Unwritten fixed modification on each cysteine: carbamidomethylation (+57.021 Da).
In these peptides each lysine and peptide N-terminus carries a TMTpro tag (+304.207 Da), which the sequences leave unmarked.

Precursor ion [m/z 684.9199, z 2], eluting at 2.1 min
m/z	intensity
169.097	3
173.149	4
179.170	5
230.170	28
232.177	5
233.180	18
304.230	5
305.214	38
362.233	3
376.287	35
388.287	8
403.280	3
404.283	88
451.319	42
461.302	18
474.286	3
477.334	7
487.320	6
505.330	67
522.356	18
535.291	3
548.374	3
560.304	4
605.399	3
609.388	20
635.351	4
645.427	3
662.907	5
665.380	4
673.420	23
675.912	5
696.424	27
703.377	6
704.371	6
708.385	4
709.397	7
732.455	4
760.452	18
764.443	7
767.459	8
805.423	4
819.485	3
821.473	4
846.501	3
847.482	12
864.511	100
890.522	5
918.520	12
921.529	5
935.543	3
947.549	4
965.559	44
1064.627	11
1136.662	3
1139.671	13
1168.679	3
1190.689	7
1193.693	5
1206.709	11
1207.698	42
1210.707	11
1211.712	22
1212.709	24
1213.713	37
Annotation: y1 +K at 451.319; y2 +A at 522.356; y3 +S at 609.388; y4 +S at 696.424; y5 +A at 767.459; y6 +P at 864.511; y7 +T at 965.559; b1 +V at 404.283; b2 +T at 505.330; b4 +PA at 673.420; b5 +S at 760.452; b6 +S at 847.482; b7 +A at 918.520; y6-H2O at 846.501; y7-H2O at 947.549; b2-H2O at 487.320; a1 at 376.287; a2 at 477.334; a4 at 645.427; a5 at 732.455; a6 at 819.485; a7 at 890.522; prec-H2O²⁺ at 675.912; int. PA at 169.097; intact tag at 305.214
Candidate peptides: {"VTPASSAK": "high, 99%"}
Elemental formula: C48[13C]14H107N11[15N]4O18 | Theoretical neutral mass: 1367.8270 Da | Share of listed intensity explained: 62% | Backbone bonds with an ion: 7 of 7 | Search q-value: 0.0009 | From protein: Dihydropyrimidinase-related protein 2 (DPYSL2, Q16555) | Residues: 513-520 | Order not shown by the fragments: none

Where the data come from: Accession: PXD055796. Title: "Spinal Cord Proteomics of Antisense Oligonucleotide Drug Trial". The material is from Homo sapiens. The proteins had been digested by trypsin. The spectra come from Orbitrap Astral, and fragmentation was by HCD.